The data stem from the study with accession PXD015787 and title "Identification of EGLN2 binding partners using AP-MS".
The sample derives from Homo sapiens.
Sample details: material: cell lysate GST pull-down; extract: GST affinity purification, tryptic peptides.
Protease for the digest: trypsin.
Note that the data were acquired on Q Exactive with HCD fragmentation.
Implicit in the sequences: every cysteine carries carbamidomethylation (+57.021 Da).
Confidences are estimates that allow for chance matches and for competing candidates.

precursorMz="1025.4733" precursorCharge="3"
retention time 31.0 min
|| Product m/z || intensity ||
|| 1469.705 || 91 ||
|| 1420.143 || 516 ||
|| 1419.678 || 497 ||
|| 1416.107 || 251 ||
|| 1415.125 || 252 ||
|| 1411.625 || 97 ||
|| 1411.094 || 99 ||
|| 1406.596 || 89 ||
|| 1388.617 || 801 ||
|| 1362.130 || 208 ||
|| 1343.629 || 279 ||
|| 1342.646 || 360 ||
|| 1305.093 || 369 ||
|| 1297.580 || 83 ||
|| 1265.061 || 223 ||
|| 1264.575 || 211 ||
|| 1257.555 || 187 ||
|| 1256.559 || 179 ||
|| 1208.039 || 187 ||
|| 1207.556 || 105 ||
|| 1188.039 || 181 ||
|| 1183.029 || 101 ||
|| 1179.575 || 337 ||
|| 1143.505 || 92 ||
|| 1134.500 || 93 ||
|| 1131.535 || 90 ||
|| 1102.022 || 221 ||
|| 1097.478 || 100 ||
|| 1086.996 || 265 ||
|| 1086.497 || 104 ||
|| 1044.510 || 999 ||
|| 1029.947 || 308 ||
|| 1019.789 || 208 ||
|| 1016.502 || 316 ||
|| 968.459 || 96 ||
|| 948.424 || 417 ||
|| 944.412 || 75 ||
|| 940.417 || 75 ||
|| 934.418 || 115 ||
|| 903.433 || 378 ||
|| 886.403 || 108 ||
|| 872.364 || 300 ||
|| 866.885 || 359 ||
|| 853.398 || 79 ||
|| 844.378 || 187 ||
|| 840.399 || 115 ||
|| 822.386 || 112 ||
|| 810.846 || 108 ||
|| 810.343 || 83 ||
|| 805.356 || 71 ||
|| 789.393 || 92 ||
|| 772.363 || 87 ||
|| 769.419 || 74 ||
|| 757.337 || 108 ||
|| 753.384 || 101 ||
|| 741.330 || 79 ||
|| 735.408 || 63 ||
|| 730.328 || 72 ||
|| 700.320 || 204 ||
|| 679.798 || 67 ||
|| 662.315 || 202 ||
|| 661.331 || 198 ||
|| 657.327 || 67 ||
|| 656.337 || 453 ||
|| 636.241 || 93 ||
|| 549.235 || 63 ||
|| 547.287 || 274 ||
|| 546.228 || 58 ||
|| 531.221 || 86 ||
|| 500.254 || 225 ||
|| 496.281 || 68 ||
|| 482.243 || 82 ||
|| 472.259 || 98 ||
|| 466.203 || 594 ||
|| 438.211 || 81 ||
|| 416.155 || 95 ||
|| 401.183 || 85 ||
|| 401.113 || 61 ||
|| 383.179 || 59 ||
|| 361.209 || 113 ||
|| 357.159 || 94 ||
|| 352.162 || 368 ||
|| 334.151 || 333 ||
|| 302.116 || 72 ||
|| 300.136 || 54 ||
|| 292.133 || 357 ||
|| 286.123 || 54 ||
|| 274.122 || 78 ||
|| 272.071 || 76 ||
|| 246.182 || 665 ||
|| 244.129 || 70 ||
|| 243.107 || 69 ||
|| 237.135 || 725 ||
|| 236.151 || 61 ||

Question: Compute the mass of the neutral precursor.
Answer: Neutral mass: 3073.398 Da; formula: (m/z − 1.00728) × 3.

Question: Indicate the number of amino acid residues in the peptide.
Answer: 25 residues in total.

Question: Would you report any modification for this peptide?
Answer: No, nothing to report.

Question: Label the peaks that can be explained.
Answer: 246.182 is y2 +VK; 361.209 is y3 +D; 547.287 is y4 +W; 661.331 is y5 +N; 789.393 is y6 +Q; 903.433 is y7 +N; 1016.502 is y8 +L; 1179.575 is y9 +Y; 1342.646 is y10 +Y; 1102.022 is y17++; 1188.039 is y19++ +GD; 1256.559 is y20++ +H; 1305.093 is y21++ +P; 1362.130 is y22++ +N; 237.135 is b2 +HV; 352.162 is b3 +D; 466.203 is b4 +N; 700.320 is b6 +PH; 757.337 is b7 +G; 872.364 is b8 +D; 679.798 is b12++; 730.328 is b13++ +T; 810.343 is b14++ +C; 866.885 is b15++ +I; 948.424 is b16++ +Y; 1029.947 is b17++ +Y; 1086.497 is b18++ +L; 1143.505 is b19++ +N; 1207.556 is b20++ +Q; 1264.575 is b21++ +N; 1415.125 is b23++ +WD; 772.363 is y6-NH3; 886.403 is y7-NH3; 500.254 is y8-NH3++; 334.151 is b3-H2O; 546.228 is b5-NH3; 1134.500 is b19-H2O++; 1406.596 is b23-NH3++; 438.211 is a4; 1019.789 is prec-NH3+++; 243.107 is internal NQ; 274.122 is internal CI; 302.116 is internal WD; 401.183 is internal WDV; 416.155 is internal NWD; 810.846 is b14++ isotope; 1086.996 is b18++ isotope

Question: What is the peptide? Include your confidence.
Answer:
1) HVDNPHGDGRCITCIYYLNQNWDVK: 0.99

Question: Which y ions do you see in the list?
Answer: y2, y3, y4, y5, y6, y7, y8, y9, y10, y17, y19, y20, y21 and y22.

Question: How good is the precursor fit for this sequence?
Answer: The error is +1.9 ppm relative to the theoretical m/z of 1025.4714.

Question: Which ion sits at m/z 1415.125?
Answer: Ion: b23++. m/z: 1415.125. Corresponds to the first 23 residues (HVDNPHGDGRCITCIYYLNQNWD), charge 2+.

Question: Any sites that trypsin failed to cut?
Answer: Yes, 1; the enzyme did not cut after R10.